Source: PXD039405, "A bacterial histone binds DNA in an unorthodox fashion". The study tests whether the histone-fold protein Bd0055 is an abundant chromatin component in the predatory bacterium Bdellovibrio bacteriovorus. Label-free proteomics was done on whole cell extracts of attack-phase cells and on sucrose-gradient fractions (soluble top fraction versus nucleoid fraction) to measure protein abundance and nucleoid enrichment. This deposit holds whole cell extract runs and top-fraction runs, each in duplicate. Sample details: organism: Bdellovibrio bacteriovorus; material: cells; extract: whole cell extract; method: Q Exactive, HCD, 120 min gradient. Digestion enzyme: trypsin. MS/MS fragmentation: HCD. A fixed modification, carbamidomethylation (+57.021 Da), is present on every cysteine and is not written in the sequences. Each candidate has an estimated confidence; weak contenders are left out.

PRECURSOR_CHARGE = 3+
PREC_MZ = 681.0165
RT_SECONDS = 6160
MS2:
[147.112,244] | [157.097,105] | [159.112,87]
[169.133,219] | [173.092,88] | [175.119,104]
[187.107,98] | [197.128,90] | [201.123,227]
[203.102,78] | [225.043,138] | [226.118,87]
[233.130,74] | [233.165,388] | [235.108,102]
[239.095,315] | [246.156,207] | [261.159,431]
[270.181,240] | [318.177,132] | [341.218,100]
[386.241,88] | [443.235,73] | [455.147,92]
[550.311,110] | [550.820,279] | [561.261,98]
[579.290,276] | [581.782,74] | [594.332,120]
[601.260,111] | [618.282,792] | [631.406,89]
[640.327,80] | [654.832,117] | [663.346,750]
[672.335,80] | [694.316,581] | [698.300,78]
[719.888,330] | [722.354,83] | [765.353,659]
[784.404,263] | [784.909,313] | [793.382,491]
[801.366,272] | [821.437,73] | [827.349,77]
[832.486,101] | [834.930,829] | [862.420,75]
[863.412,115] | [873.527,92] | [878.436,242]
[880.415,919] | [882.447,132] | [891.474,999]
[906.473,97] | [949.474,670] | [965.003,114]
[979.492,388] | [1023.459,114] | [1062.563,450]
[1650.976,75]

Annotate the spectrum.
- y1, 147.112
- b2, 157.097
- y2, 261.159
- b3, 270.181
- y3, 318.177
- b4, 341.218
- y5, 579.290
- y6, 694.316
- y7, 793.382
- y8, 880.415
- b17-NH3++, 882.447
- b9, 949.474
- y9, 979.492
- b10, 1062.563

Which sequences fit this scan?
GVLAVEHNELVSVDFNGNK (almost certain, 99%)